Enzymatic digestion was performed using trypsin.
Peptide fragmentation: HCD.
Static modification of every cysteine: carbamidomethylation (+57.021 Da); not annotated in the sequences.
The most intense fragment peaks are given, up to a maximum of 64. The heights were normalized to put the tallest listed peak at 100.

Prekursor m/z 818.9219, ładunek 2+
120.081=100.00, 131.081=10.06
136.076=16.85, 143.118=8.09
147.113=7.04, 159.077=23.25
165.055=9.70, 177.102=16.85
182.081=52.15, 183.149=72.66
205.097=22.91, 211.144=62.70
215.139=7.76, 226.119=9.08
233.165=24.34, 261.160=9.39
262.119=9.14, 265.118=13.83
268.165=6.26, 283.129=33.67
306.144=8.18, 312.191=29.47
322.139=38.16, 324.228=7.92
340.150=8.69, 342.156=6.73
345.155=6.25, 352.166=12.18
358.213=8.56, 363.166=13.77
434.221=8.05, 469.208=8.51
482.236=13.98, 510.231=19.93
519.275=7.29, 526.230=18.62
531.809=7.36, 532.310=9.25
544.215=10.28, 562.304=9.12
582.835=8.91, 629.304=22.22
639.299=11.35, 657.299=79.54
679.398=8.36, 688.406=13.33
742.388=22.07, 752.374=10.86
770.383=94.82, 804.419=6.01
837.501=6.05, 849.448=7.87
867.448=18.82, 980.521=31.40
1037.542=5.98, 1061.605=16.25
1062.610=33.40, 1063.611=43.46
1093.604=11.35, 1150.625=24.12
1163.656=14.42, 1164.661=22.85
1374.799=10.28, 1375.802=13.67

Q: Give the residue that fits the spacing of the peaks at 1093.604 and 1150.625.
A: The residue mass of glycine (G) is 57.021, which matches the gap of 57.021.

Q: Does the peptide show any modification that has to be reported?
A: Modifications to report: none.

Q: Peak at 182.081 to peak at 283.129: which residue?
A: The two peaks differ by 101.048; this matches threonine (T), residue mass 101.048.

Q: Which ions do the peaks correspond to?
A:
- 182.08: y1 +Y
- 283.13: y2 +T
- 340.15: y3 +G
- 510.23: b5
- 657.30: b6 +F
- 770.38: b7 +I
- 434.22: b8^2 +P
- 980.52: b9 +I
- 1093.60: b10 +L
- 1150.63: b11 +G
- 265.12: y2-18
- 322.14: y3-18
- 469.21: y4-18
- 526.23: y5-18
- 849.45: y8-18
- 752.37: b7-18
- 482.24: a5
- 629.30: a6
- 742.39: a7
- 131.08: internal-GT-28
- 159.08: internal-GT
- 177.10: internal-GF-28
- 183.15: internal-IP-28
- 205.10: internal-GF
- 211.14: internal-IP
- 233.17: internal-FI-28
- 261.16: internal-FI
- 262.12: internal-GFG
- 306.14: internal-FGT
- 324.23: internal-IPI
- 342.16: internal-GHF
- 358.21: internal-FIP
- 363.17: internal-GFGT
- 120.08: Imm-F
- 136.08: Imm-Y

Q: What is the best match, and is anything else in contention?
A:
* LSDGHFIPILGFGTY - confident

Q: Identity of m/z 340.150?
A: m/z 340.150: y3, the last 3 residues (GTY), charge 1+.